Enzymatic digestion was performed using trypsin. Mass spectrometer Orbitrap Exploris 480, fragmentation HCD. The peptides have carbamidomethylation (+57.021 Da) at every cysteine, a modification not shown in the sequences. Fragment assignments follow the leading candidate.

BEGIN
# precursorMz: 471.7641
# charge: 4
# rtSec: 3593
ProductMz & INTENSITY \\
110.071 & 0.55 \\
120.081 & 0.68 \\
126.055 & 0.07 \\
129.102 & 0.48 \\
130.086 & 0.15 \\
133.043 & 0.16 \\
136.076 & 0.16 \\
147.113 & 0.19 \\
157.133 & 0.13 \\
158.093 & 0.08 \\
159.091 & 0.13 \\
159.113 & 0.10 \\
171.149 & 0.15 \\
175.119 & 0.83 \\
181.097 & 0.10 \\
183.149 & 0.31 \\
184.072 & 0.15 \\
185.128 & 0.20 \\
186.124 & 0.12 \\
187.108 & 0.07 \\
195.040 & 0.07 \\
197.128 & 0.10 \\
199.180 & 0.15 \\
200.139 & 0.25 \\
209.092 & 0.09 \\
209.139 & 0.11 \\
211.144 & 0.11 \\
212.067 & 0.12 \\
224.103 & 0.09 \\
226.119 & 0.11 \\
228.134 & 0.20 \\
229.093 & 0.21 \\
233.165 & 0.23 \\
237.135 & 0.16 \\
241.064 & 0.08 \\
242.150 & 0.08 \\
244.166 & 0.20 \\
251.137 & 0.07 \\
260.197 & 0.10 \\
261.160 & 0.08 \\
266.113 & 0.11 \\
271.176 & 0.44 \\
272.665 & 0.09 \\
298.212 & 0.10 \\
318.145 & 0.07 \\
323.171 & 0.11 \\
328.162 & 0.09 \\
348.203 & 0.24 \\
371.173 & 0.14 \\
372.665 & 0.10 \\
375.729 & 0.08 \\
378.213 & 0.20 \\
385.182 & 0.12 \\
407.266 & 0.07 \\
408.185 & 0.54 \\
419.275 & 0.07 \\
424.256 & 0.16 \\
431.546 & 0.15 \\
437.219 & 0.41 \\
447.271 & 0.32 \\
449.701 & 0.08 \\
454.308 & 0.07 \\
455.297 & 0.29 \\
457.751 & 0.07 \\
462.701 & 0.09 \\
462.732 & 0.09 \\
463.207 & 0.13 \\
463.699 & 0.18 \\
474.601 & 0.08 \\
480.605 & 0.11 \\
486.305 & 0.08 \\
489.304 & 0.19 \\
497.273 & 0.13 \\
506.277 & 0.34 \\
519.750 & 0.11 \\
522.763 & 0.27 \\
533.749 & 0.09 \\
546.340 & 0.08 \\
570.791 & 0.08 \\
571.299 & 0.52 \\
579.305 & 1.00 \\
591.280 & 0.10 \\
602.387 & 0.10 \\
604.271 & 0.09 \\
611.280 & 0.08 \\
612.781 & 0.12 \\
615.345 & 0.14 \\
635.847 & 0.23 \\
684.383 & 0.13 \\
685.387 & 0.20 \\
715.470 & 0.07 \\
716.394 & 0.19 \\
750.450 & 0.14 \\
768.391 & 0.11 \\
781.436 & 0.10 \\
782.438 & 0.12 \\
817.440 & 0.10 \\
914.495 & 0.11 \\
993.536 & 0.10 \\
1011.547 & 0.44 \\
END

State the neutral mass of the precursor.
The value is 1883.027 Da, the product of (m/z − 1.00728) and 4.

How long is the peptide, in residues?
The peptide is 17 residues long.

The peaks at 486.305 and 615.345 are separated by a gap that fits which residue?
That is a gap of 129.040, so it matches glutamate (E) (residue mass 129.043).

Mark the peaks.
immonium H: 110.071
y1-H2O: 129.102
y9: 1011.547
y9++: 506.277
b2: 229.093
y2: 244.166
y1: 147.113
y6: 716.394
y1-NH3: 130.086
y5: 615.345
y9-H2O++: 497.273
b2-NH3: 212.067
y8: 914.495
y9-H2O: 993.536
y7: 817.440
b3: 328.162
y4: 486.305
y8++: 457.751

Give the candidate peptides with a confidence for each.
NNVVPIHVPPTTENKPK (very strong)

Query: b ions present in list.
b2 and b3.

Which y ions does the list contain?
y1, y2, y4, y5, y6, y7, y8 and y9.

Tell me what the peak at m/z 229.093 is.
What appears at m/z 229.093 is b2, namely the first 2 residues (NN), charge 1+.

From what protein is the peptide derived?
Ras-related protein Rab-11A (RAB11A, Q2TA29), residues 193 to 209; number of other genes with the same peptide: 1.